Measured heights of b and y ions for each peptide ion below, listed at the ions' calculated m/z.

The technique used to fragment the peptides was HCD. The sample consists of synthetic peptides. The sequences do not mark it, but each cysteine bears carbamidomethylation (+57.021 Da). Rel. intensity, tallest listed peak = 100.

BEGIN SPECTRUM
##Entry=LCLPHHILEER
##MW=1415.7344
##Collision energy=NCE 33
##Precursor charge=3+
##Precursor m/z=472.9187
- mass=175.119 int=19 id=y1
- mass=217.106 int=1 id=y3++
- mass=274.122 int=57 id=b2
- mass=304.162 int=44 id=y2
- mass=330.190 int=7 id=y5++
- mass=379.692 int=3 id=b6++
- mass=387.206 int=3 id=b3
- mass=398.719 int=45 id=y6++
- mass=433.204 int=11 id=y3
- mass=467.249 int=96 id=y7++
- mass=515.775 int=100 id=y8++
- mass=546.288 int=46 id=y4
- mass=572.317 int=20 id=y9++
- mass=621.318 int=4 id=b5
- mass=652.332 int=43 id=y10++
- mass=659.372 int=62 id=y5
- mass=758.377 int=5 id=b6
- mass=796.431 int=96 id=y6
- mass=871.461 int=1 id=b7
- mass=933.490 int=22 id=y7
- mass=1030.543 int=31 id=y8
END SPECTRUM

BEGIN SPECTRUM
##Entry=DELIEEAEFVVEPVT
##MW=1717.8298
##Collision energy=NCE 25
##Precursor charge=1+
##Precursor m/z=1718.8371
- mass=316.187 int=3 id=y3
- mass=600.288 int=2 id=b5
- mass=729.330 int=6 id=b6
- mass=790.435 int=3 id=y7
- mass=800.367 int=12 id=b7
- mass=929.410 int=32 id=b8
- mass=1076.478 int=61 id=b9
- mass=1175.547 int=100 id=b10
- mass=1274.615 int=59 id=b11
- mass=1403.658 int=39 id=b12
END SPECTRUM

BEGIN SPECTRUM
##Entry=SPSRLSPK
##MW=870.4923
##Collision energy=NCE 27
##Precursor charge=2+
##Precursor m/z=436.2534
- mass=147.113 int=14 id=y1
- mass=185.092 int=9 id=b2
- mass=244.166 int=58 id=y2
- mass=271.158 int=2 id=b5++
- mass=314.674 int=14 id=b6++
- mass=331.198 int=8 id=y3
- mass=344.211 int=2 id=y6++
- mass=363.201 int=11 id=b7++
- mass=392.737 int=47 id=y7++
- mass=444.282 int=2 id=y4
- mass=541.309 int=14 id=b5
- mass=628.341 int=100 id=b6
- mass=687.415 int=21 id=y6
- mass=725.394 int=4 id=b7
- mass=784.468 int=5 id=y7
END SPECTRUM

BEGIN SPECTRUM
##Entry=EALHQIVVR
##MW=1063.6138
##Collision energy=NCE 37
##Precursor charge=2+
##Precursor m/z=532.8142
- mass=175.119 int=29 id=y1
- mass=201.087 int=22 id=b2
- mass=274.187 int=8 id=y2
- mass=373.256 int=18 id=y3
- mass=376.232 int=74 id=y6++
- mass=432.774 int=11 id=y7++
- mass=451.230 int=6 id=b4
- mass=486.340 int=45 id=y4
- mass=579.289 int=6 id=b5
- mass=614.398 int=100 id=y5
- mass=692.373 int=3 id=b6
- mass=751.457 int=56 id=y6
- mass=791.441 int=2 id=b7
- mass=864.541 int=10 id=y7
- mass=935.578 int=2 id=y8
END SPECTRUM

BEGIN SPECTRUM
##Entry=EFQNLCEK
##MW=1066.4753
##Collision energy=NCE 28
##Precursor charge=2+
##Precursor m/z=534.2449
- mass=147.113 int=30 id=y1
- mass=276.155 int=17 id=y2
- mass=277.118 int=16 id=b2
- mass=332.160 int=3 id=y5++
- mass=396.189 int=20 id=y6++
- mass=436.186 int=65 id=y3
- mass=469.724 int=5 id=y7++
- mass=549.270 int=43 id=y4
- mass=663.313 int=100 id=y5
- mass=791.372 int=60 id=y6
END SPECTRUM

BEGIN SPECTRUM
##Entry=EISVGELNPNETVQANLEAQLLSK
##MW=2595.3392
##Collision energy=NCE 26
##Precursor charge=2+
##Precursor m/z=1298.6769
- mass=234.145 int=10 id=y2
- mass=243.134 int=4 id=b2
- mass=330.166 int=3 id=b3
- mass=347.229 int=13 id=y3
- mass=460.313 int=14 id=y4
- mass=486.256 int=11 id=b5
- mass=588.372 int=10 id=y5
- mass=615.298 int=19 id=b6
- mass=659.409 int=16 id=y6
- mass=728.383 int=19 id=b7
- mass=788.451 int=17 id=y7
- mass=842.425 int=27 id=b8
- mass=877.968 int=31 id=y16++
- mass=901.535 int=11 id=y8
- mass=934.989 int=10 id=y17++
- mass=1015.578 int=21 id=y9
- mass=1084.563 int=16 id=y20++
- mass=1086.615 int=28 id=y10
- mass=1134.098 int=13 id=y21++
- mass=1177.614 int=13 id=y22++
- mass=1214.674 int=41 id=y11
- mass=1234.156 int=3 id=y23++
- mass=1313.742 int=15 id=y12
- mass=1382.680 int=3 id=b13
- mass=1414.790 int=21 id=y13
- mass=1657.875 int=4 id=y15
- mass=1754.928 int=100 id=y16
- mass=1868.971 int=27 id=y17
- mass=1982.055 int=4 id=y18
END SPECTRUM

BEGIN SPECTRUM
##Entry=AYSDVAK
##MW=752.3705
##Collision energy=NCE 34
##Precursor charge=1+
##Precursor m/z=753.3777
- mass=147.113 int=28 id=y1
- mass=218.150 int=72 id=y2
- mass=235.108 int=92 id=b2
- mass=317.218 int=48 id=y3
- mass=322.140 int=21 id=b3
- mass=432.245 int=22 id=y4
- mass=437.167 int=100 id=b4
- mass=519.277 int=40 id=y5
- mass=536.235 int=30 id=b5
- mass=607.272 int=8 id=b6
- mass=682.341 int=9 id=y6
END SPECTRUM

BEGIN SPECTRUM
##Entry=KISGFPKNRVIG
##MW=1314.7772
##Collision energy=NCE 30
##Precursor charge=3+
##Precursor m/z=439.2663
- mass=189.123 int=6 id=y2
- mass=242.186 int=3 id=b2
- mass=343.719 int=2 id=y6++
- mass=386.240 int=2 id=b4
- mass=392.245 int=63 id=y7++
- mass=444.293 int=3 id=y4
- mass=465.780 int=8 id=y8++
- mass=494.290 int=11 id=y9++
- mass=514.804 int=3 id=b9++
- mass=533.308 int=13 id=b5
- mass=537.806 int=100 id=y10++
- mass=558.336 int=41 id=y5
- mass=564.338 int=3 id=b10++
- mass=594.348 int=76 id=y11++
- mass=686.431 int=19 id=y6
- mass=783.484 int=58 id=y7
- mass=987.573 int=5 id=y9
- mass=1074.605 int=3 id=y10
END SPECTRUM

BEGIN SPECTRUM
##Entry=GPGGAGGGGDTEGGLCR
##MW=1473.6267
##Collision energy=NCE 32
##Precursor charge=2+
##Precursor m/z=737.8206
- mass=155.081 int=15 id=b2
- mass=175.119 int=7 id=y1
- mass=212.103 int=14 id=b3
- mass=269.124 int=15 id=b4
- mass=335.150 int=7 id=y2
- mass=340.162 int=32 id=b5
- mass=397.183 int=9 id=b6
- mass=448.234 int=2 id=y3
- mass=454.204 int=5 id=b7
- mass=505.255 int=5 id=y4
- mass=511.226 int=4 id=b8
- mass=539.733 int=1 id=y11++
- mass=562.277 int=27 id=y5
- mass=568.247 int=5 id=b9
- mass=603.762 int=3 id=y13++
- mass=632.273 int=4 id=y14++
- mass=660.784 int=2 id=y15++
- mass=683.274 int=7 id=b10
- mass=691.319 int=11 id=y6
- mass=709.310 int=29 id=y16++
- mass=792.367 int=28 id=y7
- mass=907.394 int=9 id=y8
- mass=913.365 int=2 id=b12
- mass=964.415 int=16 id=y9
- mass=1021.437 int=30 id=y10
- mass=1078.458 int=38 id=y11
- mass=1135.480 int=100 id=y12
- mass=1140.492 int=1 id=b15
- mass=1206.517 int=24 id=y13
- mass=1263.538 int=12 id=y14
- mass=1320.560 int=32 id=y15
END SPECTRUM

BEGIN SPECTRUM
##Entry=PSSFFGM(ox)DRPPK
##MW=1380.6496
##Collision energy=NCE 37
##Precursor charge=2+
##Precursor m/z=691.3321
- mass=147.113 int=12 id=y1
- mass=185.092 int=69 id=b2
- mass=244.166 int=23 id=y2
- mass=272.124 int=69 id=b3
- mass=341.218 int=60 id=y3
- mass=408.705 int=5 id=y7++
- mass=419.193 int=29 id=b4
- mass=482.239 int=14 id=y8++
- mass=497.319 int=66 id=y4
- mass=566.261 int=11 id=b5
- mass=599.290 int=3 id=y10++
- mass=612.346 int=28 id=y5
- mass=642.806 int=5 id=y11++
- mass=759.382 int=11 id=y6
- mass=816.403 int=100 id=y7
- mass=963.472 int=71 id=y8
- mass=1110.540 int=17 id=y9
- mass=1197.572 int=23 id=y10
- mass=1284.604 int=25 id=y11
END SPECTRUM